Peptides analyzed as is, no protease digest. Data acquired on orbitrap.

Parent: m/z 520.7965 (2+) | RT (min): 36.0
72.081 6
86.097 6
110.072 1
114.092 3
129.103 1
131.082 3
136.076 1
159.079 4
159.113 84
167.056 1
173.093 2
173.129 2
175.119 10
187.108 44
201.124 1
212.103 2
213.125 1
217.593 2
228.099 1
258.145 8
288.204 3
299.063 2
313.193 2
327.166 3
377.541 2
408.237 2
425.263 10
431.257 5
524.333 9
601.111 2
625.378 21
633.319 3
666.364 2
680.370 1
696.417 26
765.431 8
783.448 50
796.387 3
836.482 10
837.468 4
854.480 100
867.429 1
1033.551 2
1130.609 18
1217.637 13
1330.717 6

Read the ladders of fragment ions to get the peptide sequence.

From precursor m/z 520.7965 and charge 2+, the neutral mass comes to 1039.578 Da.

The y series goes from the C-terminus, and its starting value is water plus a proton (19.018):
y1 175.119: +156.101 = R
y2 288.204: +113.085 = L/I
y3 425.263: +137.059 = H
y4 524.333: +99.070 = V
y5 625.378: +101.045 = T
y6 696.417: +71.039 = A
y7 783.448: +87.031 = S
y8 854.480: +71.032 = A
Remainder from the last y ion to MH+: 186.11 = a gap that may be S + V (this step gives no order)

Take a proton (1.007) as the start and read the b series from the N-terminus:
b2 187.108: +186.101 = a gap that may be S + V (this step gives no order)
b3 258.145: +71.037 = A

So far the sequence reads [186.101]ASATVHLR, with masses in place of the unread parts. Any L could be I.

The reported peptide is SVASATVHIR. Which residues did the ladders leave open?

Gap 186.101 -> SV (186.100)
Calculated mass 1039.577 Da; observed 1039.578 Da.

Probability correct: 99%
Identified fragments: {"175.119": "y1", "288.204": "y2", "425.263": "y3", "524.333": "y4", "625.378": "y5", "313.193": "y5 2+", "696.417": "y6", "783.448": "y7", "854.480": "y8", "187.108": "b2", "258.145": "b3", "408.237": "y3-NH3", "765.431": "y7-H2O", "836.482": "y8-H2O", "327.166": "b4-H2O", "159.113": "a2", "173.093": "AT internal", "173.129": "TV-CO internal", "201.124": "TV internal", "72.081": "immonium V", "86.097": "immonium L/I", "110.072": "immonium H"}